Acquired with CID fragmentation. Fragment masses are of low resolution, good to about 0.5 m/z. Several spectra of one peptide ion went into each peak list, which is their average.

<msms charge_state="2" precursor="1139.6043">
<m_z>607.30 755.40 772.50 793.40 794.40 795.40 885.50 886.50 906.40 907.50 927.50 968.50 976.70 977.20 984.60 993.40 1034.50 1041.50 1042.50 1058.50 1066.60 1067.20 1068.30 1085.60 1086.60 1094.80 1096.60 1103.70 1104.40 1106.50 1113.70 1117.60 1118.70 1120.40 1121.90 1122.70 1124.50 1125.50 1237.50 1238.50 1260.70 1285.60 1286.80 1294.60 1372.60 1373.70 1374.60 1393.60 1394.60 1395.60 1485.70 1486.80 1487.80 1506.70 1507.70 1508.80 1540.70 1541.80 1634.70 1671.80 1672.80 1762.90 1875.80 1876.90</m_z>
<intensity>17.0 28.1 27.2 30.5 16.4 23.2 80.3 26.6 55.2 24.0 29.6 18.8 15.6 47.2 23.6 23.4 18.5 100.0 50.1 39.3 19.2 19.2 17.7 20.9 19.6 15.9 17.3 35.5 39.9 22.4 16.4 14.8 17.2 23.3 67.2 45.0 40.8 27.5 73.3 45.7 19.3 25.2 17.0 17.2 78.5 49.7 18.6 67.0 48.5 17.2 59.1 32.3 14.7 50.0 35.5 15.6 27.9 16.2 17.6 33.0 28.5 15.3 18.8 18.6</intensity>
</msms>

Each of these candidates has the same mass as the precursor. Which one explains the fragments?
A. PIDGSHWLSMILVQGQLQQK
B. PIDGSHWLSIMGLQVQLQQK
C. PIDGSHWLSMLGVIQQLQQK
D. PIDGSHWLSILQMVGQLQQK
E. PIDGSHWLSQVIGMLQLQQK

Answer: C (PIDGSHWLSMLGVIQQLQQK). How many b and y ions match? 17 for A, 19 for B, 23 for C, 15 for D and 16 for E.

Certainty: 0.99
Annotation: 885.50 = y7, 984.60 = y8, 1041.50 = y9, 1285.60 = y11, 1372.60 = y12, 1485.70 = y13, 1671.80 = y14, 977.20 = y17^2, 1034.50 = y18^2, 607.30 = b6, 793.40 = b7, 906.40 = b8, 993.40 = b9, 1124.50 = b10, 1237.50 = b11, 1294.60 = b12, 1393.60 = b13, 1506.70 = b14, 1634.70 = b15, 1762.90 = b16, 1875.80 = b17, 1066.60 = b19^2, 755.40 = y6-17, 1106.50 = b10-18, 794.40 = b7 isotope, 886.50 = y7 isotope, 907.50 = b8 isotope, 1042.50 = y9 isotope, 1125.50 = b10 isotope, 1238.50 = b11 isotope, 1373.70 = y12 isotope, 1394.60 = b13 isotope, 1486.80 = y13 isotope, 1507.70 = b14 isotope, 1672.80 = y14 isotope, 1876.90 = b17 isotope